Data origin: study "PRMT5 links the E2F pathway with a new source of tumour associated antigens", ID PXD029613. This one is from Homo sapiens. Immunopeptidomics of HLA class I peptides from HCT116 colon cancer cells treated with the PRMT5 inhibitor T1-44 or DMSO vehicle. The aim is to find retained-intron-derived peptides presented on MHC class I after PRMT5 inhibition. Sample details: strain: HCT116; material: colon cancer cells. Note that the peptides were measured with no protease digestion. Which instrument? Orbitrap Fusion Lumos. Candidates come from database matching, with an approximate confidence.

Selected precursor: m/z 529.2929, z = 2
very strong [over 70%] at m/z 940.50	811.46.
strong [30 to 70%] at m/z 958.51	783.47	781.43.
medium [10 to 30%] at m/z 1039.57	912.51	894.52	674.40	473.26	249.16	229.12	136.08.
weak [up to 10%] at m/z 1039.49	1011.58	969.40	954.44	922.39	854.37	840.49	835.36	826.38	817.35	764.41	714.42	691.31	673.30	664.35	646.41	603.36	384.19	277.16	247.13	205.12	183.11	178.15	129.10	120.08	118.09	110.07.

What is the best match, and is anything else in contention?
1. YLGRLAHEV (99%)

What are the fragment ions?
118.09: y1 | 247.13: y2 | 384.19: y3 | 781.43: y7 | 894.52: y8 | 277.16: b2 | 603.36: b5 | 674.40: b6 | 811.46: b7 | 940.50: b8 | 229.12: y2-H2O | 764.41: y7-NH3 | 249.16: a2 | 646.41: a6 | 783.47: a7 | 912.51: a8 | 110.07: immonium H | 136.08: immonium Y

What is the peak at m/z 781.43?
Assignment for m/z 781.43: y7, i.e. the last 7 residues (GRLAHEV), charge 1+.

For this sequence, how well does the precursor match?
We calculate m/z 529.2931, so the error is -0.4 ppm.